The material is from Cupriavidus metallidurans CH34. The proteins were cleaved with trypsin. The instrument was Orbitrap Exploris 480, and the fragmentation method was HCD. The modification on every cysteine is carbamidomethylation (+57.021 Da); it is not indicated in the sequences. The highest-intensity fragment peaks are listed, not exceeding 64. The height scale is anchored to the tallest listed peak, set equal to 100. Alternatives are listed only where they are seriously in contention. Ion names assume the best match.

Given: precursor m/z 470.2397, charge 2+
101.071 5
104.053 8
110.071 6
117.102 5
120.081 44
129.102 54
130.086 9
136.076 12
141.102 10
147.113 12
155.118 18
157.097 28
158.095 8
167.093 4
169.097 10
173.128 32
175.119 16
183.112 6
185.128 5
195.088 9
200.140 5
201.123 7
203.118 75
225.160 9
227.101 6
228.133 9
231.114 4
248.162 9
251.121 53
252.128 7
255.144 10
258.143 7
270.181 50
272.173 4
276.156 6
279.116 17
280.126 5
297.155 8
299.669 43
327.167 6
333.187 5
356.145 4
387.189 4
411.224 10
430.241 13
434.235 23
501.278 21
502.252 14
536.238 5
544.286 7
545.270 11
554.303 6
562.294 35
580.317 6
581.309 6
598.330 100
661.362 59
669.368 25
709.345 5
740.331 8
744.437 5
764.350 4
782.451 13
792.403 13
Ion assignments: y1 +R 175.12; y3 +SA 333.19; y4 +T 434.24; y5 +Q 562.29; y6 +V 661.36; y7 +M 792.40; b2 +FM 279.12; y1-NH3 158.10; y5-H2O 544.29; y5-NH3 545.27; a2 251.12; imm Q 101.07; imm M 104.05; imm F 120.08
Best match: FMVQTSAR
Probability correct: 99%
Modifications: none | Theoretical neutral mass: 938.4644 Da | Share of listed intensity explained: 29% | Cleavages seen: 6 of 7 | Protein match: DNA-binding transcriptional dual regulator (modE, Q1LQX3) | Location: 125-132 | Taxon: Cupriavidus metallidurans | Order not shown by the fragments: S6-A7